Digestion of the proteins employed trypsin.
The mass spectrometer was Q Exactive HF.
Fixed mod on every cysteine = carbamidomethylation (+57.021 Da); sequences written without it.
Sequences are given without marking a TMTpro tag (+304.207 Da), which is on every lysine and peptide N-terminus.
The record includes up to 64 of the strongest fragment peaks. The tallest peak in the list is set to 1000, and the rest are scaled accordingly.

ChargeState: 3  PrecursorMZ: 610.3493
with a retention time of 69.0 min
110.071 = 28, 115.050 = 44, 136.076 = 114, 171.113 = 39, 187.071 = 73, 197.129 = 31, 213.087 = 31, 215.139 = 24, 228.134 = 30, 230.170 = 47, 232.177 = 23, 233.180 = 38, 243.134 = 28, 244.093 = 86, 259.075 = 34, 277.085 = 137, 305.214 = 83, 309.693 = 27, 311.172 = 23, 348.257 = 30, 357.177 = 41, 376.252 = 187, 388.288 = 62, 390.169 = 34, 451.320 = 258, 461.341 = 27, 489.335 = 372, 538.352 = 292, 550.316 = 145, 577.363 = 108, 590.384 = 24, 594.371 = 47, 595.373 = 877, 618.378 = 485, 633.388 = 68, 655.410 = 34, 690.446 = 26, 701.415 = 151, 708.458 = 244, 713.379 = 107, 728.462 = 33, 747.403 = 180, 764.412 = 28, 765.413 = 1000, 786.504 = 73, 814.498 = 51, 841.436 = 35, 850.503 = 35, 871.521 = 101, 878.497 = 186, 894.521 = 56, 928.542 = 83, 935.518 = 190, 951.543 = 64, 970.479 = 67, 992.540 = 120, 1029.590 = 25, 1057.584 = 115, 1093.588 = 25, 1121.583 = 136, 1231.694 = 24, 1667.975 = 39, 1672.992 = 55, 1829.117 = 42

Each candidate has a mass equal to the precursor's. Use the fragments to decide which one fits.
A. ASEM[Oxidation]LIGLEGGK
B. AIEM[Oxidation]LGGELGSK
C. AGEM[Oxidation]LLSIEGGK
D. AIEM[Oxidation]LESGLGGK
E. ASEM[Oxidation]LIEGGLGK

Answer: B
Matched b and y ions: 2 for A, 14 for B, 4 for C, 7 for D and 2 for E.

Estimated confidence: firm
Peak labels: 115.050 internal GG, 171.113 internal LG, 187.071 internal GE, 215.139 internal IE-CO, 228.134 internal LGG, 243.134 internal IE, 244.093 internal GGE, 259.075 internal EM[Oxidation]-H2O, 277.085 internal EM[Oxidation], 305.214 whole tag, 348.257 a1, 357.177 internal LGGE, 376.252 b1, 390.169 internal IEM[Oxidation], 451.320 y1, 461.341 a2, 489.335 b2, 538.352 y2, 577.363 y3-H2O, 590.384 a3, 595.373 y3, 618.378 b3, 690.446 y4-H2O, 701.415 b4-CH4SO, 708.458 y4, 747.403 b4-H2O, 765.413 b4, 814.498 b5-CH4SO, 850.503 a5, 871.521 b6-CH4SO, 878.497 b5, 894.521 y6, 928.542 b7-CH4SO, 935.518 b6, 951.543 y7, 992.540 b7, 1057.584 b8-CH4SO, 1093.588 a8, 1121.583 b8